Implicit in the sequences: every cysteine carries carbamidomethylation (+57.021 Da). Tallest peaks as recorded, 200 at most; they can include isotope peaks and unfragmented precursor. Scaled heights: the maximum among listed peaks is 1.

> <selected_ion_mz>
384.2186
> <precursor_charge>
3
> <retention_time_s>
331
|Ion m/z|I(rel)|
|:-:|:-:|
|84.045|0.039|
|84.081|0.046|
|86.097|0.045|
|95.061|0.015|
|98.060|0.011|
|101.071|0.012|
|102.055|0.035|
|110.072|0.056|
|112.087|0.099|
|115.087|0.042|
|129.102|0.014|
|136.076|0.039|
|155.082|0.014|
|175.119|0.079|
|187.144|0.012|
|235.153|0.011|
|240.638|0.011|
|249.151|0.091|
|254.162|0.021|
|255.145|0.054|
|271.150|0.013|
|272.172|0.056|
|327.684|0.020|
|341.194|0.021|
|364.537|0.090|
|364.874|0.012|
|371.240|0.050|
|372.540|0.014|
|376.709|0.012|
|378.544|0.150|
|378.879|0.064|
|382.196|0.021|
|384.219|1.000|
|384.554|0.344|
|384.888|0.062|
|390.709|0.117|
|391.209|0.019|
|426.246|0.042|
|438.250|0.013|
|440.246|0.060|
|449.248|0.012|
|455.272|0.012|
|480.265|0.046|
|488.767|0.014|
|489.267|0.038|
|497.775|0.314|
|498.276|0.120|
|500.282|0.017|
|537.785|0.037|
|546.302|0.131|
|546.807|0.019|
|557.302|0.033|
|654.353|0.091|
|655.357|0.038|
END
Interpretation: RPSRPGEVPR
Posterior probability: 99%
Precursor mass error: -2.4 ppm | Matched intensity: 82% | Bond coverage: 9 of 9 | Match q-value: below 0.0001 | Taxon: Myxococcus xanthus | Neutral mass: 1149.634 Da | Order not fixed by the main ion series: none
Peak assignments: E-H2O immonium 84.05, E immonium 102.06, R-NH3 immonium 112.09, internal PG 155.08, y1+ 175.12, b4-NH3++ 240.64, b4++ 249.15, b2+ 254.16, y2-NH3+ 255.15, y2+ 272.17, y6++ 327.68, b3+ 341.19, y3+ 371.24, prec-NH3+++ 378.54, prec-NH3+++ isotope 378.88, b7-NH3++ 382.20, prec+++ 384.22, prec+++ isotope 384.55, prec+++ 2nd isotope 384.89, b7++ 390.71, b7++ isotope 391.21, b8++ 440.25, y8++ 449.25, b4-NH3+ 480.27, b9++ 488.77, y9-NH3++ 489.27, y9++ 497.78, y9++ isotope 498.28, y4+ 500.28, y5+ 557.30, y6+ 654.35, y6+ isotope 655.36

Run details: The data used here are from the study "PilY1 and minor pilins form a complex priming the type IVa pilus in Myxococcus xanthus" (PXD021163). The biological material was derived from Myxococcus xanthus DK 1622. Experimental condition: strain: DK1622 derivative. The protease here was trypsin. The measurements were made on Q Exactive.